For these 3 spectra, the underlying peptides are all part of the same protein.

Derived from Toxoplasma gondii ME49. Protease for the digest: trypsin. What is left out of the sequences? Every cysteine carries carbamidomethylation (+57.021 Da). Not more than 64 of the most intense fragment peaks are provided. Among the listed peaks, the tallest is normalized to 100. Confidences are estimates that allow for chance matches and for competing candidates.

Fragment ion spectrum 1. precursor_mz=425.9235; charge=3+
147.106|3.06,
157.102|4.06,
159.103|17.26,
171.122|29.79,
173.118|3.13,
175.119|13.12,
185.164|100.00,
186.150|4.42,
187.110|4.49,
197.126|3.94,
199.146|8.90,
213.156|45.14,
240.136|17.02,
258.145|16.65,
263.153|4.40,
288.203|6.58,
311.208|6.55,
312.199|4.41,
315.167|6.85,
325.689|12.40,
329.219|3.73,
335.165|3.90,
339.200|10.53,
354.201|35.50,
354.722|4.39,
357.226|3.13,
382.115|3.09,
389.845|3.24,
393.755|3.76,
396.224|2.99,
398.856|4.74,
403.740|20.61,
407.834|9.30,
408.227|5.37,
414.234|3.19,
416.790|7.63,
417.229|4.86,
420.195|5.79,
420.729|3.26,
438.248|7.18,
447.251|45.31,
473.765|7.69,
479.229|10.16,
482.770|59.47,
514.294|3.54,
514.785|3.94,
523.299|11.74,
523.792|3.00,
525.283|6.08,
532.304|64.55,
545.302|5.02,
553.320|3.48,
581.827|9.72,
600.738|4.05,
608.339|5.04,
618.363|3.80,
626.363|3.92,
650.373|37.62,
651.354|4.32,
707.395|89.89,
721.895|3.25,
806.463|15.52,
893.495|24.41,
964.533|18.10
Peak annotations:
* 175.12 = y1+
* 288.20 = y2+
* 553.32 = y4+
* 650.37 = y5+
* 325.69 = y5++
* 707.40 = y6+
* 354.20 = y6++
* 806.46 = y7+
* 403.74 = y7++
* 893.50 = y8+
* 447.25 = y8++
* 964.53 = y9+
* 482.77 = y9++
* 532.30 = y10++
* 438.25 = y8-H2O++
* 473.77 = y9-H2O++
* 523.30 = y10-H2O++
* 523.79 = y10-NH3++
* 185.16 = a2+
* 187.11 = internal SV
* 240.14 = internal VAS-H2O
* 258.15 = internal VAS
* 315.17 = internal ASVG
Candidate peptides:
1) LVVASVGPQHIR: 0.99

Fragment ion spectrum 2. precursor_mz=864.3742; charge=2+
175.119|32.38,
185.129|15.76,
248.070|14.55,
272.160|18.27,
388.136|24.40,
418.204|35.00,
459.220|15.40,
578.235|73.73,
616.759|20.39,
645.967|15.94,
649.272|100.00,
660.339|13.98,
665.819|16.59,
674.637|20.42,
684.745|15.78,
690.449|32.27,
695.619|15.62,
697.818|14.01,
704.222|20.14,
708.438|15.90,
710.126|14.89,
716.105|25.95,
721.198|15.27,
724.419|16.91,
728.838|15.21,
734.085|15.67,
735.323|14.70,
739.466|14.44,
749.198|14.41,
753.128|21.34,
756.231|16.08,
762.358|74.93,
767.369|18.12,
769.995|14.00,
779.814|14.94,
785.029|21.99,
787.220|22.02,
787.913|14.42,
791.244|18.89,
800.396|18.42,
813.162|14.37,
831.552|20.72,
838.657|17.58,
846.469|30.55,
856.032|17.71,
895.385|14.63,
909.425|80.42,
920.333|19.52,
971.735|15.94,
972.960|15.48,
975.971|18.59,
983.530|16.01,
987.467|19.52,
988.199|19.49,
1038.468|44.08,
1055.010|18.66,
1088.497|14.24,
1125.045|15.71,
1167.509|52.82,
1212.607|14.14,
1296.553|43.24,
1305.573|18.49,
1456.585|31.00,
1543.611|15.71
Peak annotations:
* 175.12 = y1+
* 418.20 = y4+
* 578.24 = y5+
* 649.27 = y6+
* 762.36 = y7+
* 909.43 = y8+
* 1038.47 = y9+
* 1167.51 = y10+
* 1296.55 = y11+
* 1456.59 = y12+
* 1543.61 = y13+
* 185.13 = b2+
* 272.16 = b3+
* 248.07 = internal SC
* 388.14 = internal EEE
Candidate peptides:
1) LASCEEEFLACGGER: 0.99

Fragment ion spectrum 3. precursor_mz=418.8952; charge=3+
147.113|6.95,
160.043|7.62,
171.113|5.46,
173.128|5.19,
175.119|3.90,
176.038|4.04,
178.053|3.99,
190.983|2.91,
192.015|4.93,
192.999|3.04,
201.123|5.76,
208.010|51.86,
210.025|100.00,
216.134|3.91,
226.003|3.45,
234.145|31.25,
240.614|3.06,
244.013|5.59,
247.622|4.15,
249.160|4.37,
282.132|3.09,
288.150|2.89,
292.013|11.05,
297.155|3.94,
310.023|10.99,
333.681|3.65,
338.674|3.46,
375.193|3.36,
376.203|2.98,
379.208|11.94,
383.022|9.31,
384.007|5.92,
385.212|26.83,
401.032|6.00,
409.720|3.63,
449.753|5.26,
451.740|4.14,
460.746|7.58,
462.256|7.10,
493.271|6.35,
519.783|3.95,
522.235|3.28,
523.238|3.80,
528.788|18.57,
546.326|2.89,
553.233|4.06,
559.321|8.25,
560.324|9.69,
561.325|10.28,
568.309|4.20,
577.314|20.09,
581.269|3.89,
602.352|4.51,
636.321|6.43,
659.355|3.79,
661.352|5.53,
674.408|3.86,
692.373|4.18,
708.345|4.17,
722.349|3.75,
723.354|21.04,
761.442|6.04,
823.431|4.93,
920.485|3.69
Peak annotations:
* 147.11 = y1+
* 234.15 = y2+
* 462.26 = y4+
* 561.33 = y5+
* 674.41 = y6+
* 761.44 = y7+
* 449.75 = y8++
* 493.27 = y9++
* 528.79 = y10++
* 577.31 = y11++
* 385.21 = y11+++
* 247.62 = b5++
* 581.27 = b6+
* 216.13 = y2-H2O+
* 519.78 = y10-H2O++
* 568.31 = y11-H2O++
* 282.13 = b6-H2O++
* 338.67 = b7-H2O++
* 171.11 = a2+
Candidate peptides:
1) TPASHSLVLDSK: 0.99

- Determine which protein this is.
  Bradyzoite-formation deficient protein 1 (BFD1, S8GIB3).